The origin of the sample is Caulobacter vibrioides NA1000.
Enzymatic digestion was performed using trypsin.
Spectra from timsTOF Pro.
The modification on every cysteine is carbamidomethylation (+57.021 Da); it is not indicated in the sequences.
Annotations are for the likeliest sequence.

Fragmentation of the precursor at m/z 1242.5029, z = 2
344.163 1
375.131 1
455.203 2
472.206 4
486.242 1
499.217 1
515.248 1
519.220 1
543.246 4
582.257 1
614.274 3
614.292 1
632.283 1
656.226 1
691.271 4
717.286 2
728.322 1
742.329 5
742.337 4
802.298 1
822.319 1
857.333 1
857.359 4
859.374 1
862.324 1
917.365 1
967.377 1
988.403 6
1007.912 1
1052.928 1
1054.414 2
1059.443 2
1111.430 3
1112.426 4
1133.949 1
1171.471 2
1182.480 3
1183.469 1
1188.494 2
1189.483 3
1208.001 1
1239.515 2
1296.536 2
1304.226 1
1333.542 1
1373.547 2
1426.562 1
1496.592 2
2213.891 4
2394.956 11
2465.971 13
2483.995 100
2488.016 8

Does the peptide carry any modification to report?
No, there is none to report.

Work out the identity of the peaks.
- prec, 2484.00
- b24, 2394.96
- b10, 988.40
- b6, 543.25
- b8, 742.34
- b9, 857.36
- b5, 472.21
- y6, 691.27
- b7, 614.27
- y10, 1111.43
- b24-NH3++, 1189.48
- y11, 1182.48
- b12, 1188.49
- y12, 1239.52
- y15, 1496.59
- b11, 1059.44
- y23++, 1171.47
- y9, 1054.41
- y13, 1296.54
- b15, 1373.55
- a6, 515.25
- y4, 519.22
- y8, 967.38
- y7-H2O, 802.30
- int QDM, 375.13

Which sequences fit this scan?
AAEAEAAQDMAEGGAGSFEGDHYEA
Certainty: 0.99

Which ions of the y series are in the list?
y4, y6, y8, y9, y10, y11, y12, y13, y15 and y23.